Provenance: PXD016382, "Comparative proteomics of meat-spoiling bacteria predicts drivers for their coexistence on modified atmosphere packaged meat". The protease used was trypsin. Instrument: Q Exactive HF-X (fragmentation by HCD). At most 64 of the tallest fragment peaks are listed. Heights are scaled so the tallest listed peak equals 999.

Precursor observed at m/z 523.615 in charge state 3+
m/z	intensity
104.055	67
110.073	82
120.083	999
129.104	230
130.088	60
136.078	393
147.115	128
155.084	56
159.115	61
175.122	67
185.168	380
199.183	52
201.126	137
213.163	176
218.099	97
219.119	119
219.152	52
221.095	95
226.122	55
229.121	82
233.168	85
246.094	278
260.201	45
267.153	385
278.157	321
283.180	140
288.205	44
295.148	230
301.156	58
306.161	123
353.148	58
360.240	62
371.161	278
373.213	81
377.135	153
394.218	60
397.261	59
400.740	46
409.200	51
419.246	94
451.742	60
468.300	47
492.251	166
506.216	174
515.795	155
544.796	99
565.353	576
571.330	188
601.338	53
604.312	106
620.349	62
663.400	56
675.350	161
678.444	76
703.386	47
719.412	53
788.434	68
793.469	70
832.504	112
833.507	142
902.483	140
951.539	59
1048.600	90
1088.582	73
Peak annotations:
* 175.122 = y1
* 360.240 = y3
* 604.312 = y5
* 675.350 = y6
* 788.434 = y7
* 902.483 = y8
* 451.742 = y8++
* 1088.582 = y10
* 544.796 = y10++
* 601.338 = y11++
* 703.386 = y13++
* 221.095 = b2
* 301.156 = internal SVN
* 120.083 = imm F
* 136.078 = imm Y
Candidates, best first: {"YGFISVNLAEDGKR": "99%"}
Modified residues: none | Calculated mass: 1567.7995 Da | Bonds covered: 10 of 13 | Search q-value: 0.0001 | Observed mass: 1567.823 Da